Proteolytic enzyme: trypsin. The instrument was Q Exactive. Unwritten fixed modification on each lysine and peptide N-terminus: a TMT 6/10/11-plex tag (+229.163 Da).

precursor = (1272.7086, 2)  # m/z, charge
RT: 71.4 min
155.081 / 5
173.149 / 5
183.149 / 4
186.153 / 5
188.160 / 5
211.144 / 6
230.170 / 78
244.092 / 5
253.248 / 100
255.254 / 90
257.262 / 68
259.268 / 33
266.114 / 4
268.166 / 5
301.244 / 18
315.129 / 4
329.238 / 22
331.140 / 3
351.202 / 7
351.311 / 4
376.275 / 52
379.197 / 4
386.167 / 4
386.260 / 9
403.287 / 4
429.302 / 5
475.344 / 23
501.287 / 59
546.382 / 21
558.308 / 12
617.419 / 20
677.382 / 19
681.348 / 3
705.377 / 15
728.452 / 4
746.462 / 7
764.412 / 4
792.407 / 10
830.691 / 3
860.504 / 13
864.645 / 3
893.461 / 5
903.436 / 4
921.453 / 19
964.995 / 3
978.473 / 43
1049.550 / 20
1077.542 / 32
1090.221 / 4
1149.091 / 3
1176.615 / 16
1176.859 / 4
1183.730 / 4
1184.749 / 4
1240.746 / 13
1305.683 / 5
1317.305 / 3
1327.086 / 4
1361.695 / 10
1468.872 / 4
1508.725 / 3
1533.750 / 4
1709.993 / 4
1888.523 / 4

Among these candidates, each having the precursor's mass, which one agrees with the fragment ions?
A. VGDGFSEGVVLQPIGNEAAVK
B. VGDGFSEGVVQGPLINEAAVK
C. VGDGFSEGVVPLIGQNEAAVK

(B)

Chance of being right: 0.99
Ions assigned: GP internal at 155.081, PL-CO internal at 183.149, PL internal at 211.144, intact tag at 230.170, NE internal at 244.092, GPL internal at 268.166, a1+ at 301.244, NEA internal at 315.129, b1+ at 329.238, y1+ at 376.275, NEAA internal at 386.167, b2+ at 386.260, y2+ at 475.344, b3+ at 501.287, y3+ at 546.382, b4+ at 558.308, y4+ at 617.419, a5+ at 677.382, b5+ at 705.377, y5-H2O+ at 728.452, y5+ at 746.462, a6+ at 764.412, b6+ at 792.407, y6+ at 860.504, a7+ at 893.461, b7-H2O+ at 903.436, b7+ at 921.453, b8+ at 978.473, a9+ at 1049.550, b9+ at 1077.542, b10+ at 1176.615, y9+ at 1183.730, y10+ at 1240.746, b12+ at 1361.695